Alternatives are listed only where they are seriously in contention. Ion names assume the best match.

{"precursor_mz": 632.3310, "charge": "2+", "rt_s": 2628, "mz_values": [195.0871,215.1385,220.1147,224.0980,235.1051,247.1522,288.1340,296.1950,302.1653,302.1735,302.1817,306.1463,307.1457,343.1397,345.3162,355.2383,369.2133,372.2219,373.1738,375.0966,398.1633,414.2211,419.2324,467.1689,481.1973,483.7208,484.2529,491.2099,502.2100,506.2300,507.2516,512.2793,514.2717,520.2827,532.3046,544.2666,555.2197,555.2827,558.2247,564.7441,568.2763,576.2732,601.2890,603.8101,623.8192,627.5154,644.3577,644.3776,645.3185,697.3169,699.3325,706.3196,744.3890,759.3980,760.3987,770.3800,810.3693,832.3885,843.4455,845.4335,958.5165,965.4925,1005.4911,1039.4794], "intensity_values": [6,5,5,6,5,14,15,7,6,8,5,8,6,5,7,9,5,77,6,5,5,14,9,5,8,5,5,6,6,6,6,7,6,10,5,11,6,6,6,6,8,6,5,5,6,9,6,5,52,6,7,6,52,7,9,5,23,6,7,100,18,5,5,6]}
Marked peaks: y9 at 845.4335, y4 at 372.2219, y8 at 744.3890, y7 at 645.3185, y10 at 958.5165, b3-H2O at 288.1340, y9-H2O(2+) at 414.2211, y6 at 544.2666, b5 at 520.2827, b4 at 419.2324, b3 at 306.1463, b8-H2O at 759.3980, y11-H2O(2+) at 514.2717, precursor-NH3(2+) at 623.8192, VTGD internal at 373.1738, FS internal at 235.1051, LT internal at 215.1385
Proposed peptide: AFSLTVTGDPGAK (0.99)
Modified residues: none
Calculated monoisotopic mass: 1262.6507 Da
Mass error: -2.5 ppm
Bonds covered: 6 of 12
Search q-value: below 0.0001
Precursor neutral mass: 1262.647 Da
Order not shown by the fragments: A1-S3, G8-D9, P10-K13

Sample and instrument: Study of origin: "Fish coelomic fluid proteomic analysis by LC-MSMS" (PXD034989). Digestion protease: trypsin. Instrument = timsTOF Pro.